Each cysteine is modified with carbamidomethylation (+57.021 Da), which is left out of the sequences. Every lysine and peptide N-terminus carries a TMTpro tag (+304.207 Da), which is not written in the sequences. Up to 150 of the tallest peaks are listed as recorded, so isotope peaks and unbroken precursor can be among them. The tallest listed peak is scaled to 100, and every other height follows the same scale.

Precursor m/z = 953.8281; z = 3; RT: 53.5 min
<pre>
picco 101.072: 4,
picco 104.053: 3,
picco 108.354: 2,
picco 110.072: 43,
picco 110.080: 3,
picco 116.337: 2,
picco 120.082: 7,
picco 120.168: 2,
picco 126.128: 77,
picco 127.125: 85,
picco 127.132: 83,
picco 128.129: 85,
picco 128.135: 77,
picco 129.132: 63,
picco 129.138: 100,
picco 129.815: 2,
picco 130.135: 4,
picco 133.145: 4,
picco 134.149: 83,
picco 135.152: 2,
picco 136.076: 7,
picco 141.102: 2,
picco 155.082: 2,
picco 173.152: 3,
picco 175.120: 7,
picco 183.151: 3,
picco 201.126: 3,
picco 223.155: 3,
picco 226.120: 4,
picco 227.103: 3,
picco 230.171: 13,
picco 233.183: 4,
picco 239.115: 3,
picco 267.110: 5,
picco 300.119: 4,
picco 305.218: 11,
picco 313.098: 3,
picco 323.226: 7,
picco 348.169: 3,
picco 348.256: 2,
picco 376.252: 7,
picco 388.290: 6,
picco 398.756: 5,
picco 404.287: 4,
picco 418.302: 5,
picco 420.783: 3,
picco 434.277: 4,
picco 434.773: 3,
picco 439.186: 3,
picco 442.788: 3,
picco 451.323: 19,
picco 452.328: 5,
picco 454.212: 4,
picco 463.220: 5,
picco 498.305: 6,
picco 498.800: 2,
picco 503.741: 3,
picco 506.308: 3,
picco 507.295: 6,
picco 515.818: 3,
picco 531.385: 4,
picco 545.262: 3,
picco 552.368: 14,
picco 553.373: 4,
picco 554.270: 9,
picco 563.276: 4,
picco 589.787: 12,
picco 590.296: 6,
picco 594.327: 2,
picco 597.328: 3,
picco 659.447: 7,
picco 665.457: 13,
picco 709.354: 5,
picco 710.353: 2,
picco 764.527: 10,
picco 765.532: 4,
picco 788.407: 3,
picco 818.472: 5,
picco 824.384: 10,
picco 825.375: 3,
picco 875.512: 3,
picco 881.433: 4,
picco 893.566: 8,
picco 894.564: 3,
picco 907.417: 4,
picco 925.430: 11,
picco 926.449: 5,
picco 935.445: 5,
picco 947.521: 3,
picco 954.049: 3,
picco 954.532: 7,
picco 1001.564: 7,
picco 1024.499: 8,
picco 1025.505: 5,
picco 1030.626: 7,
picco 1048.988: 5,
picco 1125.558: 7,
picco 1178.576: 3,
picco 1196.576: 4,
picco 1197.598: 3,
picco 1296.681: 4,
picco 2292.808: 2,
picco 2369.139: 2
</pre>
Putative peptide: AMSDDTVTAVCCTLHEVITK
ID confidence: very strong
Not ruled out: none found
Matched intensity: 78%; Species: Mus musculus; Order not shown by the fragments: V10-L14
Labelled peaks:
- immonium M, 104.053
- immonium H, 110.072
- tag reporter, 126.128
- tag reporter, 127.125
- tag reporter, 127.132
- tag reporter, 128.129
- tag reporter, 128.135
- tag reporter, 129.132
- tag reporter, 129.138
- tag reporter, 130.135
- tag reporter, 133.145
- tag reporter, 134.149
- tag reporter, 135.152
- int. TV, 201.126
- int. HE-28, 239.115
- int. HE, 267.110
- cleaved tag, 305.218
- a1, 348.256
- b1, 376.252
- y1, 451.323
- y1 isotope, 452.328
- b2, 507.295
- y6^2+, 515.818
- y2, 552.368
- y2 isotope, 553.373
- b3, 594.327
- y3, 665.457
- b4, 709.354
- b4 isotope, 710.353
- y4, 764.527
- y4 isotope, 765.532
- b5, 824.384
- y5, 893.566
- y5 isotope, 894.564
- b6-18, 907.417
- b6, 925.430
- b7, 1024.499
- b7 isotope, 1025.505
- y6, 1030.626
- b8, 1125.558
- b9-18, 1178.576
- b9, 1196.576

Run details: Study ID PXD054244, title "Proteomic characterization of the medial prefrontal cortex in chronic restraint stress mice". Taxonomy: Mus musculus. Digestion enzyme: trypsin. Recorded on Orbitrap Fusion Lumos.